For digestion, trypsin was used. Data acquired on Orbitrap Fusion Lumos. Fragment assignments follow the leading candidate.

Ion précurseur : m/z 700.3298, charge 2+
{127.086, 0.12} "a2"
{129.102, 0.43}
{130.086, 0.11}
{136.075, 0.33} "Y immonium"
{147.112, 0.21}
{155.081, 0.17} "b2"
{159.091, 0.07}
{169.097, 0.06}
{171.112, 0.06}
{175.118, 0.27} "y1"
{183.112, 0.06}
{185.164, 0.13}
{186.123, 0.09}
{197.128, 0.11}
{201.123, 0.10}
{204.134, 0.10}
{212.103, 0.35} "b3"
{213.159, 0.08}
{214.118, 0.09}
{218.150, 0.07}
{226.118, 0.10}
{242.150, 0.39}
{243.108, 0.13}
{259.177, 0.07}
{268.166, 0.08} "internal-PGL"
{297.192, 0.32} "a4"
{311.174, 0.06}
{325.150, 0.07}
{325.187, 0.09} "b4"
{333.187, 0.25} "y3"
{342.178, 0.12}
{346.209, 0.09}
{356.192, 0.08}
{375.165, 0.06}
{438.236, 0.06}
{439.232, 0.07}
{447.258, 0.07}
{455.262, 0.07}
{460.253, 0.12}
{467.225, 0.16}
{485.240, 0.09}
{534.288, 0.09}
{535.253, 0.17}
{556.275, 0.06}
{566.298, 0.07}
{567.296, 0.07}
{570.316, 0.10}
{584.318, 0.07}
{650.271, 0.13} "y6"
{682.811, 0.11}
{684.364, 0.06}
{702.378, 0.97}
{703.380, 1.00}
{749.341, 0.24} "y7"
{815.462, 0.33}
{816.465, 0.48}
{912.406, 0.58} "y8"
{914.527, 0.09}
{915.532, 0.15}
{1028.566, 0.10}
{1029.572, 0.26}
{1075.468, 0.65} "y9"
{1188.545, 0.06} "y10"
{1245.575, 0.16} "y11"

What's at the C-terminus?
Residue: arginine (R).

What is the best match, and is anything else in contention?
{"GPGLYYVDSDGTR": "99%"}

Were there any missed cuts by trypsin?
Zero missed sites.